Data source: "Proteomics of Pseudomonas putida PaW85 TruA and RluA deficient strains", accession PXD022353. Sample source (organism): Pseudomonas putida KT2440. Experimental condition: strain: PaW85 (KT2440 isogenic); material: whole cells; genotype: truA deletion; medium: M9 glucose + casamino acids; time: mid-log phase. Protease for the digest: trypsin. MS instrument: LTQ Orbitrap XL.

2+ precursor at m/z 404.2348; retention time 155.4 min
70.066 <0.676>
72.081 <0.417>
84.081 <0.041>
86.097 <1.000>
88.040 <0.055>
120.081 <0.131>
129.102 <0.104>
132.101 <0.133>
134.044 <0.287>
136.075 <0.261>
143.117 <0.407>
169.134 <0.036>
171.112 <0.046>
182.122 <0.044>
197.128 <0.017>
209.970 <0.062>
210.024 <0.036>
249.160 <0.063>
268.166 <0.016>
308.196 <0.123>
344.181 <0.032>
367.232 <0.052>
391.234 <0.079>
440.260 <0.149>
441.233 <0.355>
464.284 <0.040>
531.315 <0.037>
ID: GLPVPPLD (prob. 99%)
PTMs: none; Molecular formula: C38H62N8O11; Monoisotopic mass: 806.4538 Da; Share of listed intensity explained: 77%; Backbone bonds with an ion: 5 of 7; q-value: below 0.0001; From protein: Queuine tRNA-ribosyltransferase (tgt, Q88PL7); Species: Pseudomonas putida; Residues whose order the peaks leave open: G1-L2, P6-L7
Marked peaks: 70.07 Imm-P, 72.08 Imm-V, 86.10 Imm-L/I, 88.04 Imm-D, 134.04 y1, 143.12 a2, 169.13 int(PV-CO), 171.11 b2, 197.13 int(PV), 268.17 b3, 308.20 int(PPL), 344.18 y3, 367.23 b4, 391.23 int(PVPP), 441.23 y4, 464.28 b5